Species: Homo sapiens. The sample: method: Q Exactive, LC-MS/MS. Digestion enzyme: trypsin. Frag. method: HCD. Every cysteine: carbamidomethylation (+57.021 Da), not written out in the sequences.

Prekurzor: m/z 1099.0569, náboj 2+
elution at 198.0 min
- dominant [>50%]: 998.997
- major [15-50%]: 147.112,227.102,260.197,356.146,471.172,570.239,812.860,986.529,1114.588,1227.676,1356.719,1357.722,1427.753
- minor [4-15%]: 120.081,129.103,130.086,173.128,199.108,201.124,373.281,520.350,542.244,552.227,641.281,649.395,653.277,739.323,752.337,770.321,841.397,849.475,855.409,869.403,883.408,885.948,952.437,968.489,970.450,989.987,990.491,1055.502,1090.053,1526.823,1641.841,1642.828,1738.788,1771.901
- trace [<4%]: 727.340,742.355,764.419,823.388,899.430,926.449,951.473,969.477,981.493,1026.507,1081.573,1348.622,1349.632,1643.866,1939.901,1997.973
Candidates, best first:
* SLPEEDVAEIQHAEEFLIK | 0.99
Molecular formula: C98H153N23O34 | Monoisotopic mass: 2196.0950 Da | Precursor mass error: +1.9 ppm | Share of listed intensity explained: 79% | Cleavages seen: 15 of 18 | Protein's organism: Homo sapiens | Measured neutral mass: 2196.099 Da | Order not shown by the fragments: S1-L2, P3-E4, A13-E14
Assignments: 147.112: y1 +K, 260.197: y2 +I, 373.281: y3 +L, 520.350: y4 +F, 649.395: y5 +E, 849.475: y7 +AE, 986.529: y8 +H, 1114.588: y9 +Q, 1227.676: y10 +I, 1356.719: y11 +E, 1427.753: y12 +A, 1526.823: y13 +V, 1641.841: y14 +D, 885.948: y15 2+ +E, 998.997: y17 2+ +PE, 201.124: b2 +SL, 841.397: b8, 970.450: b9 +E, 1348.622: b12 +IQH, 969.477: b17 2+, 129.103: y1-H2O, 130.086: y1-NH3, 989.987: y17-H2O 2+, 990.491: y17-NH3 2+, 653.277: b6-H2O, 752.337: b7-H2O, 823.388: b8-H2O, 952.437: b9-H2O, 173.128: a2, 1090.053: precursor-H2O 2+, 199.108: int. PE-CO, 227.102: int. PE, 356.146: int. PEE, 471.172: int. PEED, 570.239: int. PEEDV, 641.281: int. PEEDVA, 120.081: immonium F, 1349.632: b12 M+1, 1357.722: y11 M+1